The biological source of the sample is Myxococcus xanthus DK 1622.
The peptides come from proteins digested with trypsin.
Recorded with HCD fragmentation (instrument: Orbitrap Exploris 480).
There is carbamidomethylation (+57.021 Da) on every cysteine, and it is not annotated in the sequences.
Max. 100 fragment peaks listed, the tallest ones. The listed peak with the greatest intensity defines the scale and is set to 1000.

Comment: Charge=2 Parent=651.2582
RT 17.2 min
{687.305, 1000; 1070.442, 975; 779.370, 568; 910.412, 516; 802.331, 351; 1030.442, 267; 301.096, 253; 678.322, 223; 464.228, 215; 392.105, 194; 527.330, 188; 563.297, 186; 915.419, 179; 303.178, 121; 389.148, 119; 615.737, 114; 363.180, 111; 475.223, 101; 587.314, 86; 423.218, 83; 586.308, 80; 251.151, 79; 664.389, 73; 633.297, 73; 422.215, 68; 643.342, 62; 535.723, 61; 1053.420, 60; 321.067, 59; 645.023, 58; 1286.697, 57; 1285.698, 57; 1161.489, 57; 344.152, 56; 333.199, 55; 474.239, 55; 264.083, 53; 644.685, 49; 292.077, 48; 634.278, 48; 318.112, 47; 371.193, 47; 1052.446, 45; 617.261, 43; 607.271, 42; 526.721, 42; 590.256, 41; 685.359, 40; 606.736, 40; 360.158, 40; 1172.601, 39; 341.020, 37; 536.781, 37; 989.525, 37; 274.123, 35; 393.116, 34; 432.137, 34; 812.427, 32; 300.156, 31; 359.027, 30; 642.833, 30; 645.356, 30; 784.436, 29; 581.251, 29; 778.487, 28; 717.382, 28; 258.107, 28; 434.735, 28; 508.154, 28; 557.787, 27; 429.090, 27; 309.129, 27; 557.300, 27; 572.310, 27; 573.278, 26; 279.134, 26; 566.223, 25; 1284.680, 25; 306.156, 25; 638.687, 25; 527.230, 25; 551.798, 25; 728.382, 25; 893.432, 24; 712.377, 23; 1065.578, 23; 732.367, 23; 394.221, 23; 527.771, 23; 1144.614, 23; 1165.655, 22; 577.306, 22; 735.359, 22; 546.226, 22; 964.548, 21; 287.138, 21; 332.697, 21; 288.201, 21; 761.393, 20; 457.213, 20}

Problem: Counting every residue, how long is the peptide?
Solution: Number of residues: 11.

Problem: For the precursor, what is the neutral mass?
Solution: Neutral mass: 1300.502 Da; formula: (m/z − 1.00728) × 2.

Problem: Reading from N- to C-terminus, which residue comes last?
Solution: Arginine, symbol R.

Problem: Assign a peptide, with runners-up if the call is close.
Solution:
#1 ACCMTDVTGMR (confidence 99%)

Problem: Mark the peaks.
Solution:
m/z 1070.442: y9
m/z 779.370: y7
m/z 910.412: y8
m/z 678.322: y6
m/z 464.228: y4
m/z 392.105: b3
m/z 563.297: y5
m/z 615.737: y10++
m/z 363.180: y3
m/z 535.723: y9++
m/z 1053.420: y9-NH3
m/z 526.721: y9-H2O++
m/z 606.736: y10-H2O++
m/z 508.154: internal-CMTD
m/z 306.156: y2

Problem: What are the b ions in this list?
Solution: b3.

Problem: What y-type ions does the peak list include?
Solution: y2, y3, y4, y5, y6, y7, y8, y9 and y10.

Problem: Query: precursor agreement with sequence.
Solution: Computed m/z 651.2589, giving -1.1 ppm error.